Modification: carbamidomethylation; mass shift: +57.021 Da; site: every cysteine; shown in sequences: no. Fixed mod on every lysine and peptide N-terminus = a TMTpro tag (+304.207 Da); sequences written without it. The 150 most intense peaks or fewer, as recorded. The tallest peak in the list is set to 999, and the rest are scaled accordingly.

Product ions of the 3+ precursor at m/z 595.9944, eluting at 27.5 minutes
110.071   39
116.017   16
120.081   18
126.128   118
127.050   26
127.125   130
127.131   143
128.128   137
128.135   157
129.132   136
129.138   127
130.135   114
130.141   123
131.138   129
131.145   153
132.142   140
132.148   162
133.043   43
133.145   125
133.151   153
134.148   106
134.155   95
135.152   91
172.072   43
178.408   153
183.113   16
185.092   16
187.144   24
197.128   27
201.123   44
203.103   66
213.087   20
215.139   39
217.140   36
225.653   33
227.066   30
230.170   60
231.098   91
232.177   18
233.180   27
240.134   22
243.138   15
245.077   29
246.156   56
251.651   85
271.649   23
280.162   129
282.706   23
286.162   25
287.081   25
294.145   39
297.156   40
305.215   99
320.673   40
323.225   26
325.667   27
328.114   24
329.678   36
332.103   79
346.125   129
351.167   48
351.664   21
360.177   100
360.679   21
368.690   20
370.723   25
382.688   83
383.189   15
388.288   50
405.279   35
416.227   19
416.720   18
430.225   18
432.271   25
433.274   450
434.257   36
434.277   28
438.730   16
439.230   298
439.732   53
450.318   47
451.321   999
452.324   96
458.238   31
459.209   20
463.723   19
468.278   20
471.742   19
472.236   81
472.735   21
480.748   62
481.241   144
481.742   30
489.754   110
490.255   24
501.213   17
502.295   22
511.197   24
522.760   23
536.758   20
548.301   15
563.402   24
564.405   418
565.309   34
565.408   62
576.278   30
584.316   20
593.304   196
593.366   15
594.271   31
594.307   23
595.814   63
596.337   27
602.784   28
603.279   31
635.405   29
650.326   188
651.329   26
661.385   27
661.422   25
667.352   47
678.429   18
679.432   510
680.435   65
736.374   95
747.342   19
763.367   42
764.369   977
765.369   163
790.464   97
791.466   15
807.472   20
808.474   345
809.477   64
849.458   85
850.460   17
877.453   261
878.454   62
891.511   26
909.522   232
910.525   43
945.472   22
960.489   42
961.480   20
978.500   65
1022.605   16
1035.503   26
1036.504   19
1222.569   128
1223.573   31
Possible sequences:
1. QCGNLTEDLK (0.99)
PTMs: only the fixed ones | Elemental formula: C63[13C]14H130N16[15N]4O25S | Error: +1.4 ppm | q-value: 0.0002 | Order taken from the database: none
What each peak is: reporter ion 126.128, reporter ion 127.125, reporter ion 127.131, reporter ion 128.128, reporter ion 128.135, reporter ion 129.132, reporter ion 129.138, reporter ion 130.135, reporter ion 130.141, reporter ion 131.138, reporter ion 131.145, reporter ion 132.142, reporter ion 132.148, immonium C(cam) 133.043, reporter ion 133.145, reporter ion 133.151, reporter ion 134.148, reporter ion 134.155, reporter ion 135.152, int GN 172.072, int LT-28 187.144, int LT-18 197.128, int TE-28 203.103, int TE-18 213.087, int LT 215.139, int ED-18 227.066, int TE 231.098, int ED 245.077, y2^2 282.706, tag ion 305.215, int TED-18 328.114, int CGN 332.103, int TED 346.125, a1 405.279, b1 433.274, b1 13C 434.277, y1 451.321, y1 13C 452.324, int LTED 459.209, y2 564.405, a2 565.309, y2 13C 565.408, b2-17 576.278, b2 593.304, b2 13C 594.307, b3 650.326, b3 13C 651.329, y3-18 661.422, y3 679.432, y3 13C 680.435, a4 736.374, b4-17 747.342, b4 764.369, b4 13C 765.369, y4-18 790.464, y4-18 13C 791.466, y4 808.474, y4 13C 809.477, a5 849.458, a5 13C 850.460, b5 877.453, b5 13C 878.454, y5-18 891.511, y5 909.522, y5 13C 910.525, b6-18 960.489, b6-17 961.480, b6 978.500, y6 1022.605, b8 1222.569, b8 13C 1223.573

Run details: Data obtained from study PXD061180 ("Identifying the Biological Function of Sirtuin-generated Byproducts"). Biological source: Homo sapiens. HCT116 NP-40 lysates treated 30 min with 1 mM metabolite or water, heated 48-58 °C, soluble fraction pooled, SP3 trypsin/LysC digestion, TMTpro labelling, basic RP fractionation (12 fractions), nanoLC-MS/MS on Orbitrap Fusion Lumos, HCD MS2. Recorded for this sample: strain: HCT116; material: cell lysate; extract: soluble fraction after 48-58 °C heat gradient; multiplexed treatments: water control, O-acetyl-ADP-ribose, ADP-ribose, nicotinamide, NAD, AMP (1 mM each). The enzyme used for digestion was trypsin. Acquisition details: instrument Orbitrap Fusion Lumos, fragmentation HCD.